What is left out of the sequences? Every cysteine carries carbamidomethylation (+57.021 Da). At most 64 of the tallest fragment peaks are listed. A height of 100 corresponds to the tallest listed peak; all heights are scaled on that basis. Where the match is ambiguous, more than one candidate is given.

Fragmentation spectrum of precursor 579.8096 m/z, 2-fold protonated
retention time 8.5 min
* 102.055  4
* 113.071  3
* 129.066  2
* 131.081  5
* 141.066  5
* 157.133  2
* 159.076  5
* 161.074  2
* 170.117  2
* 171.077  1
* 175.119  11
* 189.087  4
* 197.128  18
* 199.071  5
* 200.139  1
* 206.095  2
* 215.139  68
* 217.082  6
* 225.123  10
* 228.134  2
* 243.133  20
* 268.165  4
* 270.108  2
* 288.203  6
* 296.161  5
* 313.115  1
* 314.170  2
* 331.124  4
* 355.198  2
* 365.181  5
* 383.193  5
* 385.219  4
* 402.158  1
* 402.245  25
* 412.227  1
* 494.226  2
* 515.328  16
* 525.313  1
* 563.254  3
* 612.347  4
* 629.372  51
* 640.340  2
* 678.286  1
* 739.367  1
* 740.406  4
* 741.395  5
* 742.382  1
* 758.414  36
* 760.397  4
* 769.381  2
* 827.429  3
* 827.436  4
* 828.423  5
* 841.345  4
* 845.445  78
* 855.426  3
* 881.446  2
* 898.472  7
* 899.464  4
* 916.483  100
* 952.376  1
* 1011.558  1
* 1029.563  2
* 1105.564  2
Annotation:
175.119: y1 +R
288.203: y2 +L
402.245: y3 +N
515.328: y4 +I
629.372: y5 +N
758.414: y6 +E
845.445: y7 +S
916.483: y8 +A
1029.563: y9 +L
243.133: b2 +EL
314.170: b3 +A
385.219: y3-NH3
612.347: y5-NH3
740.406: y6-H2O
741.395: y6-NH3
827.436: y7-H2O
828.423: y7-NH3
898.472: y8-H2O
899.464: y8-NH3
1011.558: y9-H2O
225.123: b2-H2O
296.161: b3-H2O
383.193: b4-H2O
739.367: b7-H2O
102.055: a1
215.139: a2
131.081: internal-AS-CO
141.066: internal-AS-H2O
159.076: internal-AS
189.087: internal-SE-CO
199.071: internal-SE-H2O
200.139: internal-NI-CO
217.082: internal-SE
228.134: internal-NI
313.115: internal-SEN-H2O
331.124: internal-SEN
402.158: internal-ASEN
Interpretation: ELASENINLR
Estimated confidence: secure
Modified residues: none; Bonds covered: 9 of 9; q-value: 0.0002; Residues whose order the peaks leave open: none

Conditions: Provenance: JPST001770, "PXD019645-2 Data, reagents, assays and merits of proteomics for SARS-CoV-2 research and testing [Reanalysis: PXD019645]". Enzymatic digestion was performed using trypsin. Mass spectrometer used: Orbitrap Fusion Lumos.